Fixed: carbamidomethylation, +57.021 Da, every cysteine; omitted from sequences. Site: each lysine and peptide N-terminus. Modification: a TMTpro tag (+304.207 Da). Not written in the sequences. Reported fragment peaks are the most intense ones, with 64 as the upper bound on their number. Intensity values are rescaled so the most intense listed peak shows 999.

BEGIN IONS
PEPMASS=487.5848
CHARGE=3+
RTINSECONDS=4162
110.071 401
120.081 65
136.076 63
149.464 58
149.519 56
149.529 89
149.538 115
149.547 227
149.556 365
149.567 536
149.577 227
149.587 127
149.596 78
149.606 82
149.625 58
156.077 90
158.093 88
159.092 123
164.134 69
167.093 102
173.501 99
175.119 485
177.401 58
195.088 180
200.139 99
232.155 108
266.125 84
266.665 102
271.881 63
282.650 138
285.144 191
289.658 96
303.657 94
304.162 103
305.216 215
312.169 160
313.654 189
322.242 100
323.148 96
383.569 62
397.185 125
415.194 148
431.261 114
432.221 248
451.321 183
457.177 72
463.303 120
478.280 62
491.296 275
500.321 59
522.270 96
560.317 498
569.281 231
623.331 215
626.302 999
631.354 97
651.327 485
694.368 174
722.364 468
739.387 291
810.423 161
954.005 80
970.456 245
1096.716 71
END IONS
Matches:
1) WCAIGHQER (99%)
Mods: only the fixed ones
Chemical formula: C57[13C]7H98N18[15N]2O17S
Theoretical neutral mass: 1459.7315 Da
Error: +0.7 ppm
Explained intensity: 56%
Source protein: Serotransferrin (TF, Q29443)
Protein's organism: Bos taurus
Neutral mass: 1459.733 Da
Fragment assignments: 110.071 Imm-H, 158.093 y1-17, 159.092 Imm-W, 167.093 GH-28 internal, 175.119 y1, 195.088 GH internal, 266.125 HQ internal, 285.144 y4(2+), 304.162 y2, 305.216 intact tag, 313.654 y5(2+), 323.148 GHQ internal, 415.194 y3-17, 432.221 y3, 463.303 a1, 491.296 b1, 569.281 y4, 623.331 a2, 626.302 y5, 651.327 b2, 694.368 a3, 722.364 b3, 739.387 y6, 810.423 y7, 970.456 y8

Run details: Species of origin: Mus musculus. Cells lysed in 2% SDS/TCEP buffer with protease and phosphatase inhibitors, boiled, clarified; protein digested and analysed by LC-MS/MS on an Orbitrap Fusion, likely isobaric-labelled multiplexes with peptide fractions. enzyme=trypsin. Fragmentation: HCD; instrument: Orbitrap Fusion.